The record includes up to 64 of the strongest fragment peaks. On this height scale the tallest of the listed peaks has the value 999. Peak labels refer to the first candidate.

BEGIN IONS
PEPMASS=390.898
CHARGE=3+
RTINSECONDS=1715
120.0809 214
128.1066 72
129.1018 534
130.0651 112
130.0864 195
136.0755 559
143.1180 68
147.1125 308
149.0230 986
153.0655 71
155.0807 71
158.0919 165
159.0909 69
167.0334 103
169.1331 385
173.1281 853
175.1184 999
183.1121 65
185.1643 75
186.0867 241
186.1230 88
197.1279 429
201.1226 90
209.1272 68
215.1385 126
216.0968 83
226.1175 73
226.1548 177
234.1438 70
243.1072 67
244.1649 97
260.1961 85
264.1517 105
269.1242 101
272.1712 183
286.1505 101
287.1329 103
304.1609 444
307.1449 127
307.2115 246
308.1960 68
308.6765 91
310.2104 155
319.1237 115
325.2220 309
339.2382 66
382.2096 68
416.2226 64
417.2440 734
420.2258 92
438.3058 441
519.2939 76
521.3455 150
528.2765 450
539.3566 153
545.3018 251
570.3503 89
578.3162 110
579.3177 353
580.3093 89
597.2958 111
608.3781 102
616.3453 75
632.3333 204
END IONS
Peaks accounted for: 158.09 = y1-NH3+, 175.12 = y1+, 209.13 = y3++, 226.15 = b2+, 264.15 = y4-H2O++, 286.15 = y2-H2O+, 287.13 = y2-NH3+, 304.16 = y2+, 307.21 = b3-H2O+, 308.20 = b3-NH3+, 310.21 = internal-PVL, 325.22 = b3+, 417.24 = y3+, 438.31 = b4+, 521.35 = b5-H2O+, 528.28 = y4-NH3+, 539.36 = b5+, 545.30 = y4+, 608.38 = b6-H2O+, 632.33 = y5+
Proposed peptide: KPVLTSQLER
Confidence: 99%
Formula: C51H91N15O16
Source protein: Aldehyde dehydrogenase family 16 member A1 (Aldh16a1, Q571I9)
Position in protein: 603-612
Protein's organism: Mus musculus

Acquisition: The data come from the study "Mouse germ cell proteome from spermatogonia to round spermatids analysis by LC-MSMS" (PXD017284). Source organism: Mus musculus. Recorded for this sample: material: male germ cells; fraction: fraction 3. Protein cleavage by trypsin. Which instrument and fragmentation? Q Exactive HF and HCD.